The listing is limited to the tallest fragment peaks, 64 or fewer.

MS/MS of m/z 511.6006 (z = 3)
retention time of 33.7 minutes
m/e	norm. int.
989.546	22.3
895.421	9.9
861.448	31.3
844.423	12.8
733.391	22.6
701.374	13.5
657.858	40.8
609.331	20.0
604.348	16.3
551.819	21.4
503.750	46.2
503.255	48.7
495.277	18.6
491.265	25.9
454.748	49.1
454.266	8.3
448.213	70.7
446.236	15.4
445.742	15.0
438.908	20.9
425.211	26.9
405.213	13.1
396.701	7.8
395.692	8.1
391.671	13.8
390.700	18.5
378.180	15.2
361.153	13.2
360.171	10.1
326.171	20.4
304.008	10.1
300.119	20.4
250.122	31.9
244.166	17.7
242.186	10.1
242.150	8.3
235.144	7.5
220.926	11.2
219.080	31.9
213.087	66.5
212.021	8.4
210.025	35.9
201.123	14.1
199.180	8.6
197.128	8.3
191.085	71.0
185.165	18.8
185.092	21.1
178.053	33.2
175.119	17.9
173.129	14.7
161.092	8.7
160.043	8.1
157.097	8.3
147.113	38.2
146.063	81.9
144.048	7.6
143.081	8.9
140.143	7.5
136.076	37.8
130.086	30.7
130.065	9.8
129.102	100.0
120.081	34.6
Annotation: 147.113 (y1), 250.122 (y2), 378.180 (y3), 491.265 (y4), 604.348 (y5), 733.391 (y6), 861.448 (y7), 989.546 (y8), 495.277 (y8^2+), 551.819 (y9^2+), 609.331 (y10^2+), 657.858 (y11^2+), 438.908 (y11^3+), 701.374 (y12^2+), 219.080 (b2), 129.102 (y1-H2O), 130.086 (y1-NH3), 360.171 (y3-H2O), 361.153 (y3-NH3), 844.423 (y7-NH3), 191.085 (a2), 300.119 (internal-SPD), 326.171 (internal-PDI), 454.266 (internal-PDIK)
Rank 1: MSPDIKQELLQCK 99%
Modifications: none; Elemental formula: C65H113N17O21S2; Backbone bonds with an ion: 12 of 12; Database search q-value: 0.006; Protein match: NACHT, LRR and PYD domains-containing protein 7 (NLRP7, Q8WX94); Location: 542-554; Taxon: Homo sapiens; Precursor neutral mass: 1531.780 Da

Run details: The sample comes from Homo sapiens. Recorded for this sample: material: oocyte (single cell); time: germinal vesicle stage; treatment: none (immature). Proteolysis: trypsin. Spectra were recorded on Q Exactive HF using HCD fragmentation.